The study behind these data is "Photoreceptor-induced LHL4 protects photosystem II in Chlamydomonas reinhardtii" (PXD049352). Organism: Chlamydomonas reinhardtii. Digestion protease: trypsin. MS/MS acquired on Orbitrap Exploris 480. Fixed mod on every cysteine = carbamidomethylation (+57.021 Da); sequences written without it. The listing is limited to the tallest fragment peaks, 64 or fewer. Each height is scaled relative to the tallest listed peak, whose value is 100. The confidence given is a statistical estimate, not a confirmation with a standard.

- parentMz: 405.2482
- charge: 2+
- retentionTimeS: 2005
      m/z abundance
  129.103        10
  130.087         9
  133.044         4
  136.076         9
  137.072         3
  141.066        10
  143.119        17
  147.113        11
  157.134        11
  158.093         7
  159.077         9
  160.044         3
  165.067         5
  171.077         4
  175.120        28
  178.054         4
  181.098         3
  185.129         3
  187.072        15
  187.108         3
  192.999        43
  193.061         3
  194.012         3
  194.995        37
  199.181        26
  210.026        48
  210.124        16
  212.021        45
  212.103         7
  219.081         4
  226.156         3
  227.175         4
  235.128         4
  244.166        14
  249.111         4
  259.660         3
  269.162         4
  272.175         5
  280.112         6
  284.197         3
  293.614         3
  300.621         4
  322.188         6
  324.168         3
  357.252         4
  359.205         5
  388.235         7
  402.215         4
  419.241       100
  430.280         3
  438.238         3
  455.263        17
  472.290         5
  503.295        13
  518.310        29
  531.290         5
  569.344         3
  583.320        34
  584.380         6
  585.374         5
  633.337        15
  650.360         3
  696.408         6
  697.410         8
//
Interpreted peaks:
- y1, 147.113
- y2, 244.166
- y4, 455.263
- y6, 583.320
- y7, 696.408
- b2, 227.175
- b3, 284.197
- y1-H2O, 129.103
- y1-NH3, 130.087
- y2-H2O, 226.156
- y4-NH3, 438.238
- a2, 199.181
Possible peptides:
  LLGAPNPK (very strong, 98%)
PTMs: none
Calculated monoisotopic mass: 808.4807 Da
Mass error: +1.4 ppm
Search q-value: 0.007
Species: Chlamydomonas reinhardtii
Neutral mass: 808.482 Da